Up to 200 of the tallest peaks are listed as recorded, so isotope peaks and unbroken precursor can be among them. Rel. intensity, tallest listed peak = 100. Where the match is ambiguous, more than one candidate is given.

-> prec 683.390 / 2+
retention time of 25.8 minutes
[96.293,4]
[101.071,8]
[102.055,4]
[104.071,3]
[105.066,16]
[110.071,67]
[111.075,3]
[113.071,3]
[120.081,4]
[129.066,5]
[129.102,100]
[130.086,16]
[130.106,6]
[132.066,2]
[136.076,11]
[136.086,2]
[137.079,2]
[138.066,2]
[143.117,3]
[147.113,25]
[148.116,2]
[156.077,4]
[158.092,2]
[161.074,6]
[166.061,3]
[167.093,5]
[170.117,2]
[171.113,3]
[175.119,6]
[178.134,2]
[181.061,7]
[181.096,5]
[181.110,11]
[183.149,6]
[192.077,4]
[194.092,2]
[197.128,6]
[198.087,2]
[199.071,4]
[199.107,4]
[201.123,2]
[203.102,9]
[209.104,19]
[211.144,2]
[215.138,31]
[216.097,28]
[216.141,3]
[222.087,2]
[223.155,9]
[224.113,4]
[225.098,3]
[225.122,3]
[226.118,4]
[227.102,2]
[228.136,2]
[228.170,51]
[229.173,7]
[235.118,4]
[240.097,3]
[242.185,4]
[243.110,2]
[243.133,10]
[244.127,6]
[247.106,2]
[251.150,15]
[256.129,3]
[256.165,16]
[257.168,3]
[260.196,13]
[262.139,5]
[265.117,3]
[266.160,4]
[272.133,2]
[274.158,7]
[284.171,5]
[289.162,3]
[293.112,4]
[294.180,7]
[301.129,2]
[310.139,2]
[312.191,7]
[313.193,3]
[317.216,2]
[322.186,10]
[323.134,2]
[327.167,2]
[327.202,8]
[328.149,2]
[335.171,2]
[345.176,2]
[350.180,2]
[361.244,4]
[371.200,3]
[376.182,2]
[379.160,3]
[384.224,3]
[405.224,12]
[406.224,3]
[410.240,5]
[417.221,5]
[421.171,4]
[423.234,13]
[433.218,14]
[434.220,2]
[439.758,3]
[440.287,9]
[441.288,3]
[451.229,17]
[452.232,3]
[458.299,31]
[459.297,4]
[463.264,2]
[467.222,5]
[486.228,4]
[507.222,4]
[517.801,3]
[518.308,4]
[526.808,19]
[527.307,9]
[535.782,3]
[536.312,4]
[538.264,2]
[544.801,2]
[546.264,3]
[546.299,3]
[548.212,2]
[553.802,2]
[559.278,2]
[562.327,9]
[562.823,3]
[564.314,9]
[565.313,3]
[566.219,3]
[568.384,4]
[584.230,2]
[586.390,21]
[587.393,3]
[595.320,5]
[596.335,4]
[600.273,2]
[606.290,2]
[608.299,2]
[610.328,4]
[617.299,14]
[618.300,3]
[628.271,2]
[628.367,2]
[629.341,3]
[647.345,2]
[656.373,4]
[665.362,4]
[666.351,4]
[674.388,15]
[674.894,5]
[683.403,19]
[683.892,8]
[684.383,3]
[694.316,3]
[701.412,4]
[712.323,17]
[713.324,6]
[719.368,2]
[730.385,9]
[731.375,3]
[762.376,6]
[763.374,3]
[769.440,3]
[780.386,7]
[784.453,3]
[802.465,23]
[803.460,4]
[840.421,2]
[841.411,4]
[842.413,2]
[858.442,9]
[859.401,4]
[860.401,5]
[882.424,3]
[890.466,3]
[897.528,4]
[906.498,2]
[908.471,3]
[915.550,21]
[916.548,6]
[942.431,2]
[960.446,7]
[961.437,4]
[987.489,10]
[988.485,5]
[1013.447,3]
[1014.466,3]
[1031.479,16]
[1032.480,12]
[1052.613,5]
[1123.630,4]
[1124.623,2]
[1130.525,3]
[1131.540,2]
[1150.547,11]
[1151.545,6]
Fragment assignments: [(129.102, "y1-H2O"), (110.071, "immonium H"), (215.138, "a2"), (458.299, "y4"), (147.113, "y1"), (802.465, "y7"), (915.550, "y8"), (586.390, "y5"), (526.808, "y9 2+"), (451.229, "b4"), (130.086, "y1-NH3"), (674.388, "precursor-H2O 2+"), (433.218, "b4-H2O"), (260.196, "y2"), (423.234, "a4"), (322.186, "internal IAH"), (243.133, "b2"), (562.327, "y10 2+"), (527.307, "y9 2+ isotope"), (440.287, "y4-H2O"), (564.314, "b5"), (327.202, "internal KPT"), (312.191, "internal PTL"), (780.386, "b7"), (294.180, "internal PTL-H2O"), (916.548, "y8 isotope"), (130.106, "y1-H2O isotope"), (762.376, "b7-H2O"), (1052.613, "y9"), (674.894, "precursor-H2O 2+ isotope"), (467.222, "internal HLTD"), (568.384, "y5-H2O"), (665.362, "b6"), (361.244, "y3"), (242.185, "y2-H2O"), (701.412, "y6"), (102.055, "a1"), (517.801, "y9-H2O 2+"), (111.075, "immonium H isotope"), (313.193, "internal PTL isotope"), (452.232, "b4 isotope"), (546.299, "b5-H2O"), (890.466, "b8-H2O"), (225.122, "b2-H2O"), (587.393, "y5 isotope"), (216.141, "a2 isotope"), (565.313, "b5 isotope"), (784.453, "y7-H2O"), (763.374, "b7-H2O isotope"), (441.288, "y4-H2O isotope"), (647.345, "b6-H2O"), (345.176, "internal TDK"), (434.220, "b4-H2O isotope"), (148.116, "y1 isotope"), (327.167, "internal TDK-H2O")]
Possible sequences:
* EIAHLTDKPTLK (prob. 0.99)
Chemical formula: C61H104N16O19; Theoretical neutral mass: 1364.7664 Da; Explained intensity: 46%; Organism: Escherichia coli; Observed mass: 1364.765 Da; Stretches of unproven order: E1-I2

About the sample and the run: The sample was obtained from Escherichia coli. Protein digestion was performed with trypsin. Measured on Q Exactive (HCD).